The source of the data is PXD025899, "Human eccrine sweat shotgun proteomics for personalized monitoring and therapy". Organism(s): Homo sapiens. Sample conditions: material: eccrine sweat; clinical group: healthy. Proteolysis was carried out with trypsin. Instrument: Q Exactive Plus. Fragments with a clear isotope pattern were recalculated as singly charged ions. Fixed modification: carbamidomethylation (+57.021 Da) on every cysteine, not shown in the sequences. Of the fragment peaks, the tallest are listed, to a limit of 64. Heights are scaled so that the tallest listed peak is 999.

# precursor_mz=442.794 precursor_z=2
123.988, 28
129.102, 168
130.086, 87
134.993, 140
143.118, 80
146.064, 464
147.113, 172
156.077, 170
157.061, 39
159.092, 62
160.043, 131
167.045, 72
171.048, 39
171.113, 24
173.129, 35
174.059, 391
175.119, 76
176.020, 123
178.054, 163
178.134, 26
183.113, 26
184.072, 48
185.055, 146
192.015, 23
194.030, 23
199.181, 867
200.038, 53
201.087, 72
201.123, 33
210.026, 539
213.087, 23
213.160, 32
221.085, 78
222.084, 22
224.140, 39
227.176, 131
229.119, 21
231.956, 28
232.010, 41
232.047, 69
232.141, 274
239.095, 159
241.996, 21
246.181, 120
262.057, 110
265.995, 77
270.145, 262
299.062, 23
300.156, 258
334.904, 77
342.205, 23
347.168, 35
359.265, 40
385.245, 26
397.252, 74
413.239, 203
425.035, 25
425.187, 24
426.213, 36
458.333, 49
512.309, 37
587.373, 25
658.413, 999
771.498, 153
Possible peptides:
#1 LIAEVLVK (99%)
Theoretical neutral mass: 883.5743 Da | Explained intensity: 42% | Backbone bonds with an ion: 7 of 7 | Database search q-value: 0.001 | Cleavage: one end was not made by the enzyme
Fragment matches: 129.10 -> y1-H2O, 130.09 -> y1-NH3, 147.11 -> y1, 199.18 -> a2, 227.18 -> b2, 246.18 -> y2, 300.16 -> internal-AEV, 342.21 -> internal-EVL, 359.27 -> y3, 413.24 -> internal-IAEV, 458.33 -> y4, 587.37 -> y5, 658.41 -> y6, 771.50 -> y7